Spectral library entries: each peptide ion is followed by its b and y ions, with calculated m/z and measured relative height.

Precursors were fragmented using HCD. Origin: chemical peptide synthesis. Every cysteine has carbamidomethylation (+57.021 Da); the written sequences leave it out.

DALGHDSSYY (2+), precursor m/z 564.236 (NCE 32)
182.081:100 <y1>
187.071:10 <b2>
345.145:15 <y2>
494.236:16 <b5>
609.263:24 <b6>
696.295:21 <b7>
783.327:45 <b8>
828.316:6 <y7>
941.400:5 <y8>
946.390:15 <b9>

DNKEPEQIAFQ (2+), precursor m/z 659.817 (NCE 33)
147.076:100 <y1>
230.077:5 <b2>
294.145:64 <y2>
357.159:2 <b6++>
358.172:7 <b3>
365.182:5 <y3>
421.188:12 <b7++>
477.730:6 <b8++>
487.215:23 <b4>
513.249:4 <b9++>
713.310:4 <b6>
832.420:4 <y7>
841.369:16 <b7>
954.453:5 <b8>
1025.490:8 <b9>
1172.558:2 <b10>

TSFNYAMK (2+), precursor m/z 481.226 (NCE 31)
147.113:24 <y1>
189.087:43 <b2>
278.153:33 <y2>
349.190:30 <y3>
387.186:3 <y6++>
430.702:2 <y7++>
512.254:32 <y4>
626.297:57 <y5>
773.365:100 <y6>
860.397:53 <y7>